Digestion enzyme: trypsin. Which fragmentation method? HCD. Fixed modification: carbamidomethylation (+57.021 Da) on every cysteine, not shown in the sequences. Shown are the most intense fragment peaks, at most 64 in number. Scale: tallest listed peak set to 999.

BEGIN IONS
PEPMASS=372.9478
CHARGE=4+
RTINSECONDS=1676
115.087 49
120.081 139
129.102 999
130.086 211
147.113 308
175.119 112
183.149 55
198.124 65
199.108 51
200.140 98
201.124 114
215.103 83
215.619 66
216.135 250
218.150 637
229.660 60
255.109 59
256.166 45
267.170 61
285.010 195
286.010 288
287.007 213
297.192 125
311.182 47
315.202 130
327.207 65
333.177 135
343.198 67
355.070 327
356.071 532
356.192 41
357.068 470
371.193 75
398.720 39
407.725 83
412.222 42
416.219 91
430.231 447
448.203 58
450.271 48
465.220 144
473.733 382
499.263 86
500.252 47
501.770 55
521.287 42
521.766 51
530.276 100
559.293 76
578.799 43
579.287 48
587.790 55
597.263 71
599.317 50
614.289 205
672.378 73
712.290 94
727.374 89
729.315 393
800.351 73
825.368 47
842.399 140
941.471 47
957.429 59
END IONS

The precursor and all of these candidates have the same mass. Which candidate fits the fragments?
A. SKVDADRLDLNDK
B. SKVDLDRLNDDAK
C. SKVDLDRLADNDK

B

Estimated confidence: 0.99
Fragment matches:
| m/z | ion |
|---|---|
| 147.113 | y1 |
| 218.150 | y2 |
| 333.177 | y3 |
| 448.203 | y4 |
| 416.219 | y7(2+) |
| 473.733 | y8(2+) |
| 530.276 | y9(2+) |
| 587.790 | y10(2+) |
| 216.135 | b2 |
| 315.202 | b3 |
| 430.231 | b4 |
| 215.619 | b4(2+) |
| 407.725 | b7(2+) |
| 521.287 | b9(2+) |
| 578.799 | b10(2+) |
| 129.102 | y1-18 |
| 130.086 | y1-17 |
| 200.140 | y2-18 |
| 201.124 | y2-17 |
| 465.220 | y8-17(2+) |
| 521.766 | y9-17(2+) |
| 198.124 | b2-18 |
| 199.108 | b2-17 |
| 297.192 | b3-18 |
| 412.222 | b4-18 |
| 398.720 | b7-18(2+) |
| 343.198 | internal-KVD |
| 499.263 | internal-DRLN |